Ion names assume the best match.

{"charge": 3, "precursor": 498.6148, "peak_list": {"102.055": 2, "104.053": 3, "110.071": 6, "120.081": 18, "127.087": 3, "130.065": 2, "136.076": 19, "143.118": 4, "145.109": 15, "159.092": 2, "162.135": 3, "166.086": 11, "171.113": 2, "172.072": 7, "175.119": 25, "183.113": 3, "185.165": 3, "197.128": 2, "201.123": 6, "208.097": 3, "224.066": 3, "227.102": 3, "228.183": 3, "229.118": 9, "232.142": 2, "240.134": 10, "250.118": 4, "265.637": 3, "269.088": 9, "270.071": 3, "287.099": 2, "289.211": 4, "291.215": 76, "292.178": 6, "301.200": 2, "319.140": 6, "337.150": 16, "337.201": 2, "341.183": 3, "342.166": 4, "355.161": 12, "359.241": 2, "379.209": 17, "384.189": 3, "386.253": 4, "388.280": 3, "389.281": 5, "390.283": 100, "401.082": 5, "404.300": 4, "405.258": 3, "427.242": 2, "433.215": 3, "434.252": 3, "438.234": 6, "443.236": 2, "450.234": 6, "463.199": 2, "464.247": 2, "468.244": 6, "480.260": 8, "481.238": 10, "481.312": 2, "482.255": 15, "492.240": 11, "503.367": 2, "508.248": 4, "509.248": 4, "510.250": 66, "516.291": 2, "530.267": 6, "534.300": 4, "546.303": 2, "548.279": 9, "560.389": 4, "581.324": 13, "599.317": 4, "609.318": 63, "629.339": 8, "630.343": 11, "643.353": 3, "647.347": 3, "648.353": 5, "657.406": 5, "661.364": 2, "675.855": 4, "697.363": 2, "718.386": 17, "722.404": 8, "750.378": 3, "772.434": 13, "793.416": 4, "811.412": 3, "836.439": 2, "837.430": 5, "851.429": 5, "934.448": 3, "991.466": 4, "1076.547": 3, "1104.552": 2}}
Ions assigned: 104.053: immonium M, 120.081: immonium F, 143.118: internal GI-28, 145.109: cleaved tag, 171.113: internal GI, 201.123: internal ID-28, 229.118: internal ID, 270.071: internal DN(-17.03)G, 291.215: y1, 292.178: b1, 379.209: b2, 390.283: y2, 434.252: y7-18^2, 482.255: a3, 492.240: b3-18, 503.367: y3, 510.250: b3, 560.389: y4, 581.324: a4, 609.318: b4, 657.406: y5, 722.404: b5, 772.434: y6, 837.430: b6, 934.448: b7, 991.466: b8, 1104.552: b9
Best match: (+144.10)-FSMVIDN(-17.03)GIVK(+144.10) 0.90
Calculated mass: 1492.8203 Da
Mass error: +1.5 ppm
Explained intensity: 56%
Bonds covered: 10 of 10
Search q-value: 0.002
Protein match: Peroxiredoxin-5, mitochondrial (Prdx5, P99029)
Residues: 177-187
Taxon: Mus musculus
Precursor neutral mass: 1492.823 Da
Stretches of unproven order: none

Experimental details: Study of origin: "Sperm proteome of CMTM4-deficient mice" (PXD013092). Sample organism: Mus musculus. Conditions of this sample: material: sperm; itraq mix: Cmtm4 knockout and wild type. The proteins underwent trypsin digestion. Instrument of acquisition: Q Exactive.